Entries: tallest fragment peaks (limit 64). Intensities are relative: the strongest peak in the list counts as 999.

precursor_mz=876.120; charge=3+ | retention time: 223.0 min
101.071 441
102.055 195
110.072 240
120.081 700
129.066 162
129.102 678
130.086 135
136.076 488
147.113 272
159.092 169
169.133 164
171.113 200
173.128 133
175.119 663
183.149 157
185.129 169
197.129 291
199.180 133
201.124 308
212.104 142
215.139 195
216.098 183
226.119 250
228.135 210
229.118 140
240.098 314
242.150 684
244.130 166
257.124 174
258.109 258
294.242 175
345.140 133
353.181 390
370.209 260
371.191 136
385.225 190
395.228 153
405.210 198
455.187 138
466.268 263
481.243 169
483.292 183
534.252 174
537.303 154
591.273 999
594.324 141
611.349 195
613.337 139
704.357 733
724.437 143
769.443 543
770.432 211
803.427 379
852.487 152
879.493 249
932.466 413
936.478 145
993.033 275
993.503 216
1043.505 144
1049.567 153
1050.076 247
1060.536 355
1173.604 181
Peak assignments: {"591.27": "y5", "704.36": "y6", "242.15": "b3", "175.12": "y1", "101.07": "immonium Q", "932.47": "y8", "353.18": "internal QEL-H2O", "803.43": "y7", "1060.54": "y9", "466.27": "b5-NH3", "370.21": "internal LQQ", "171.11": "b2", "405.21": "y3", "102.06": "immonium E", "611.35": "b6", "483.29": "b5", "1173.60": "y10", "534.25": "y4", "852.49": "b8", "1043.51": "y9-NH3", "724.44": "b7", "594.32": "b6-NH3", "371.19": "internal QEL", "345.14": "internal SQE"}
Peptide: LGALQQLQQQSQELQEVLGETER at M+1
Match confidence: moderate, 80%
Observed mass: 2625.338 Da (M+1 peak)

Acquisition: organism=Homo sapiens. Sample conditions: strain: primary human umbilical vein endothelial cells (HUVEC); material: cells; extract: nuclear protein fraction; treatment: untreated control; method: Q Exactive, data-dependent label-free. Proteolysis: trypsin. Dissociation method: HCD.